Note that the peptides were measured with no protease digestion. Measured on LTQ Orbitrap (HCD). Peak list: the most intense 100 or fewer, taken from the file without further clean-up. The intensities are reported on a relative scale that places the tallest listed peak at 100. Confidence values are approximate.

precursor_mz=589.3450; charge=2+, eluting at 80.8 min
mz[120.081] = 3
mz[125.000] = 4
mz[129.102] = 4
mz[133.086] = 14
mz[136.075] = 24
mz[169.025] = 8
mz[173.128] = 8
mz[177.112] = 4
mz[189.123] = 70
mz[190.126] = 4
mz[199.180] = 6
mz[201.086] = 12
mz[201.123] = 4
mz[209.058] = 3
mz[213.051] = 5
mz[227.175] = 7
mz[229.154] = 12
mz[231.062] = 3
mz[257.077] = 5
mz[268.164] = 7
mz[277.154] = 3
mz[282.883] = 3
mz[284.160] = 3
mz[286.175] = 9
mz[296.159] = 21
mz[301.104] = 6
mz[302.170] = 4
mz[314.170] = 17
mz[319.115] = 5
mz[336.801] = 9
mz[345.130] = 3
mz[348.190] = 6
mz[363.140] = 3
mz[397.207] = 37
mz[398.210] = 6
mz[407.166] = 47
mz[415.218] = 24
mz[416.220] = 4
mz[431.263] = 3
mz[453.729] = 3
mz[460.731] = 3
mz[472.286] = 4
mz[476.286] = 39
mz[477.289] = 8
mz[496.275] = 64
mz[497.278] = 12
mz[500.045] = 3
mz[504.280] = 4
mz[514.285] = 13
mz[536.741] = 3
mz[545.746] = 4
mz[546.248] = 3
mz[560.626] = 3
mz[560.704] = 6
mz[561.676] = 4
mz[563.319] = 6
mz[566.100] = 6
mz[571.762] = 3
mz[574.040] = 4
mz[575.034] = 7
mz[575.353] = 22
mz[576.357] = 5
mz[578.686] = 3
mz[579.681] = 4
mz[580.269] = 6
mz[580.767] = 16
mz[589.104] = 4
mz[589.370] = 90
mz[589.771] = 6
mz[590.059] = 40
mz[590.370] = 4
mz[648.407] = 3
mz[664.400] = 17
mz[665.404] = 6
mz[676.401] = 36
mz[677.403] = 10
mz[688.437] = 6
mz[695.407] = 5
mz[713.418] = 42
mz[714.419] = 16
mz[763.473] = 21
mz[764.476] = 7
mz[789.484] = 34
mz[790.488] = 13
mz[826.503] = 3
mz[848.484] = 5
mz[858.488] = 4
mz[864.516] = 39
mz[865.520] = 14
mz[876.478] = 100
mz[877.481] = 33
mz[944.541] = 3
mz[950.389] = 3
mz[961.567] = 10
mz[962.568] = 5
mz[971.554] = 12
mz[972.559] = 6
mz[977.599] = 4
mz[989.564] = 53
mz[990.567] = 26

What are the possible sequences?
(+42.01)-ASLTVKAYLLG, probability 0.99

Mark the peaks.
189.123  y2
664.400  y6
763.473  y7
864.516  y8
977.599  y9
201.086  b2
314.170  b3
415.218  b4
514.285  b5
713.418  b7
876.478  b8
989.564  b9
296.159  b3-H2O
397.207  b4-H2O
496.275  b5-H2O
695.407  b7-H2O
971.554  b9-H2O
286.175  a3
848.484  a8
961.567  a9
173.128  int(SL-CO)
199.180  int(LL-CO)
201.123  int(SL)
227.175  int(LL)
277.154  int(YL)
284.160  int(SLT-H2O)
302.170  int(SLT)
348.190  int(AYL)
476.286  int(KAYL)
136.075  imm Y
190.126  y2 isotope
398.210  b4-H2O isotope
416.220  b4 isotope
477.289  int(KAYL) isotope
497.278  b5-H2O isotope
665.404  y6 isotope
714.419  b7 isotope
764.476  y7 isotope
865.520  y8 isotope
877.481  b8 isotope
962.568  a9 isotope
972.559  b9-H2O isotope
990.567  b9 isotope

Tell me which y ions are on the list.
y2, y6, y7, y8 and y9.

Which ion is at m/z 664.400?
The peak at m/z 664.400 comes from y6, that is, the last 6 residues (KAYLLG), charge 1+.